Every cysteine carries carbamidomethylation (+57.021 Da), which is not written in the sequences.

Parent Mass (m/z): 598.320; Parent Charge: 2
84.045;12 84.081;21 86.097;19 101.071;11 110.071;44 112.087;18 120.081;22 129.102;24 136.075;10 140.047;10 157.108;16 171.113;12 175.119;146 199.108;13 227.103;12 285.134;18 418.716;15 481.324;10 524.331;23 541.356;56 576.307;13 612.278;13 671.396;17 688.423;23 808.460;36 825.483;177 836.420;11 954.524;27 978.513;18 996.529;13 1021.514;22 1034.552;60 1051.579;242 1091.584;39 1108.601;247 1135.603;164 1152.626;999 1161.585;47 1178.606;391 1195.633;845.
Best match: (+43.01)-TPEHFPIRR - highly likely
PTMs: carbamylation on the N-terminus | Formula: C53H82N18O14 | Explained intensity: 46% | Source protein: Vitellogenin (NEMVEDRAFT_v1g205229, A7S177) | Protein's organism: Nematostella vectensis | Measured neutral mass: 1194.625 Da | Order not fixed by the main ion series: P6-R8
Annotation:
1195.633,precursor
1051.579,y(8)
825.483,y(6)
175.119,y(1)
1034.552,y(8)-NH3
541.356,y(4)
110.071,imm(H)
808.460,y(6)-NH3
954.524,y(7)
524.331,y(4)-NH3
688.423,y(5)
1021.514,b(8)
120.081,imm(F)
86.097,imm(L/I)
112.087,imm(R-NH3)
671.396,y(5)-NH3
157.108,y(1)-H2O
84.045,imm(E-H2O)

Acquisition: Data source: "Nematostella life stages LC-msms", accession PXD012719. Biological source: Nematostella vectensis. The digest was prepared with trypsin. The mass spectrometer was Q Exactive. Charge deconvolution was applied to those fragments whose charge was readable.